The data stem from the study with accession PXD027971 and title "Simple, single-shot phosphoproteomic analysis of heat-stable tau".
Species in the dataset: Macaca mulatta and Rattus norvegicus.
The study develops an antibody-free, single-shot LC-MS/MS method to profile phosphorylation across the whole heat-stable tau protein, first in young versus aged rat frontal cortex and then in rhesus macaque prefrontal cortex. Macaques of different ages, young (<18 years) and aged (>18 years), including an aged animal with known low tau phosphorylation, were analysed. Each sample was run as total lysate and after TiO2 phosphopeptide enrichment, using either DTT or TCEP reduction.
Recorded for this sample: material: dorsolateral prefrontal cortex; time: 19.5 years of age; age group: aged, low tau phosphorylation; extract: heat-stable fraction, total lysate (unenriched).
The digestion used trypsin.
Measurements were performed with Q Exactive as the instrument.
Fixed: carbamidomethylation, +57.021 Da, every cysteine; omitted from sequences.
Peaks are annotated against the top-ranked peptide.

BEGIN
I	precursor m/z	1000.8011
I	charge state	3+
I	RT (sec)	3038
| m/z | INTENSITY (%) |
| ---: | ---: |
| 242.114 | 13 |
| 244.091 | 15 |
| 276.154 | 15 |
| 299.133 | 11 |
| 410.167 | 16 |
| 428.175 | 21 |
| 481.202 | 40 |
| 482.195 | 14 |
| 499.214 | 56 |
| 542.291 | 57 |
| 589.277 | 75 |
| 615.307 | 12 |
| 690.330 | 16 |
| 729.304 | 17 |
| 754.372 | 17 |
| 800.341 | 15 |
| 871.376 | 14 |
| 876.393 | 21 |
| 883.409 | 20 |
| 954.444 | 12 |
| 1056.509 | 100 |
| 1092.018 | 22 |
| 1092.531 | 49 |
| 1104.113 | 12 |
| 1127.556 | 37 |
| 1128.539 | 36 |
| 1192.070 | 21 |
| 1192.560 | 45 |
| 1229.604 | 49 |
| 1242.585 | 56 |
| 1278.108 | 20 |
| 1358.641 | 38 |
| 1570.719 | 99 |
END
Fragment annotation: y2 (276.15); y5 (589.28); y6 (690.33); y8 (876.39); y12 (1229.60); y12++ (615.31); y13 (1358.64); y15 (1570.72); y21++ (1056.51); y22++ (1092.02); y23++ (1127.56); y24++ (1192.07); y25++ (1242.59); y26++ (1278.11); b3 (244.09); b5-H2O (428.18); b6-H2O (499.21); b8-H2O (729.30); b9-H2O (800.34); b10-H2O (871.38); b21-H2O++ (954.44); internal PATGSK (542.29)
Suggested sequence: GEGTTATEAAPATGSKPDEPGKAGETPSEEK [strong, 90%]
Modifications: none
Theoretical neutral mass: 2999.3843 Da
Intensity explained: 74%
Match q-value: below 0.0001
Protein match: Neuromodulin (EGK_11312, G7MKD0)
Precursor neutral mass: 2999.381 Da